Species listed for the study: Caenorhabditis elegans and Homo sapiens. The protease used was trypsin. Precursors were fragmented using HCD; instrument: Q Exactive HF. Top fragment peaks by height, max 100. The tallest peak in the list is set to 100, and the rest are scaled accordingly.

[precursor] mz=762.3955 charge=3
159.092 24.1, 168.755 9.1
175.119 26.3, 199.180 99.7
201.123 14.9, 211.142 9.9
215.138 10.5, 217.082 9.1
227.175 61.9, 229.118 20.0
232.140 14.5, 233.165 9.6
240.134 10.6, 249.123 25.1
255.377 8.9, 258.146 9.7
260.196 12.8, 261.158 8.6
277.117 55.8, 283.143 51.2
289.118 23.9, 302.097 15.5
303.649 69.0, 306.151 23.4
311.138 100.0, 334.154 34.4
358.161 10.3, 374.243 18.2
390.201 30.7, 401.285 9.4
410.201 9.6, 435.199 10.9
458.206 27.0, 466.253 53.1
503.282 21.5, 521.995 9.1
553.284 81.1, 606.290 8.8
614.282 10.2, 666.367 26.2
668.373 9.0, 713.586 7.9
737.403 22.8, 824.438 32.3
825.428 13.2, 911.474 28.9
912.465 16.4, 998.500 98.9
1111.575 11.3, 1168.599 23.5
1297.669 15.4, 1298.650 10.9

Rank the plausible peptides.
LLFEIGSLDEGISSSAISPHGR
Probability: 99%

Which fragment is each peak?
[(175.119, "y1"), (199.180, "a2"), (201.123, "int SL"), (227.175, "b2"), (229.118, "int LD"), (232.140, "y2"), (233.165, "int LF-28"), (240.134, "int IGS-18"), (249.123, "int FE-28"), (258.146, "int IGS"), (261.158, "int LF"), (277.117, "int FE"), (302.097, "int DEG"), (358.161, "int LDE"), (374.243, "b3"), (390.201, "int LFE"), (466.253, "y4"), (503.282, "b4"), (553.284, "y5"), (666.367, "y6"), (737.403, "y7"), (824.438, "y8"), (911.474, "y9"), (998.500, "y10"), (1111.575, "y11"), (1168.599, "y12")]

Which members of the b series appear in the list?
b2, b3 and b4.

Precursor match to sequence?
The calculated m/z is 762.3973, so the error is -2.3 ppm.